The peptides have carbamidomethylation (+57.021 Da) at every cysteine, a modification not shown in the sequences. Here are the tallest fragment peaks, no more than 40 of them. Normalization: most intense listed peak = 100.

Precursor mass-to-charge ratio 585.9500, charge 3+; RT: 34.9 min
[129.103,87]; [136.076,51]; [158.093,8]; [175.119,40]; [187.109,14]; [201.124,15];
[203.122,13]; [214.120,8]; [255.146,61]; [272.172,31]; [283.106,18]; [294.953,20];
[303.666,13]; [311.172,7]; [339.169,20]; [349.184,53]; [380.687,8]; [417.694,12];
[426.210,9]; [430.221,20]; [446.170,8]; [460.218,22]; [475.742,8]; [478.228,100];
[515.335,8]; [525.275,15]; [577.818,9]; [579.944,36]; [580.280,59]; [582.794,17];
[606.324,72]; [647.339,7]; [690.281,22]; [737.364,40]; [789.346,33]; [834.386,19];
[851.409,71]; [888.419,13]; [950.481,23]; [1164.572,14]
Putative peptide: QGDYKDVVNMKESSR
Estimated confidence: 99%
Mods: none | Share of listed intensity explained: 71% | Protein: Transmembrane and coiled-coil domain-containing protein 3 (TMCO3, Q6UWJ1) | Protein positions: 122-136 | Measured neutral mass: 1754.828 Da | Residues the ladder does not order: Q1-K5
Fragment assignments: 175.119 (y1), 349.184 (y3), 478.228 (y4), 606.324 (y5), 303.666 (y5^2), 737.364 (y6), 851.409 (y7), 426.210 (y7^2), 950.481 (y8), 475.742 (y8^2), 525.275 (y9^2), 1164.572 (y10), 582.794 (y10^2), 460.218 (y4-H2O), 834.386 (y7-NH3), 417.694 (y7-NH3^2), 283.106 (b3-H2O), 446.170 (b4-H2O), 690.281 (b6-NH3), 789.346 (b7-NH3), 888.419 (b8-NH3), 158.093 (a2), 579.944 (prec-H2O^3), 580.280 (prec-NH3^3), 214.120 (internal VN), 136.076 (imm Y)

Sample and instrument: Source species: Homo sapiens. Ions fragmented via HCD.